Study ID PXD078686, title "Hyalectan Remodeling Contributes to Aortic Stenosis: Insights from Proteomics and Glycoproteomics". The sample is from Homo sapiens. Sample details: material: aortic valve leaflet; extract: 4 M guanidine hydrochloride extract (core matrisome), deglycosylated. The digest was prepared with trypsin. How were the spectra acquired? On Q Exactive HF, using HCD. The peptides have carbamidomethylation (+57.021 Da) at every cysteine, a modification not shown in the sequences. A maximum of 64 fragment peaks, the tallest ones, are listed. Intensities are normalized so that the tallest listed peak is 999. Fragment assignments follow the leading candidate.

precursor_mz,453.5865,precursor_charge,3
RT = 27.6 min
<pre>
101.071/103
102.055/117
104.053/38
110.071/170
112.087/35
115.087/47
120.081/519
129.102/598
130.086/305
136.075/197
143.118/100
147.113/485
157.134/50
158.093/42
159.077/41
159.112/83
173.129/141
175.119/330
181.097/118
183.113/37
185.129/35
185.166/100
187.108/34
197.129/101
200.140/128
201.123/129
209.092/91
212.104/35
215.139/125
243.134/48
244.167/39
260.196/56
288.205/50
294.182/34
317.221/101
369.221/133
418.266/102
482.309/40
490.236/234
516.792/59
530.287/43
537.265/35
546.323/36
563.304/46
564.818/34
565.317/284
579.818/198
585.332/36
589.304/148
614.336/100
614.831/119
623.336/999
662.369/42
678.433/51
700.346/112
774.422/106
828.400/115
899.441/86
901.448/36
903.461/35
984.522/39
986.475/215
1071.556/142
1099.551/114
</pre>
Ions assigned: y11++ at 623.336, y1-H2O at 129.102, y1 at 147.113, y1-NH3 at 130.086, y10++ at 579.818, a10 at 1071.556, a2 at 173.129, b2 at 201.123, imm E at 102.055, b10 at 1099.551, y7 at 774.422, imm Q at 101.071, y4 at 418.266, y3 at 317.221, y11-H2O++ at 614.336, y3++ at 159.112, y2 at 260.196, y9++ at 530.287, imm M at 104.053, b2-H2O at 183.113, y5 at 546.323, b5 at 585.332, imm R-NH3 at 112.087, y8 at 903.461
Putative peptide: ISVREPMQTGIK, probability 99%
Molecular formula: C58H103N17O18S | Calculated mass: 1357.7388 Da | Bonds covered: 10 of 11 | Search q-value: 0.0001 | From protein: ATP synthase F(1) complex subunit alpha, mitochondrial (ATP5F1A, P25705) | Position in protein: 183-194 | Protein's organism: Homo sapiens | Order not fixed by the main ion series: P6-M7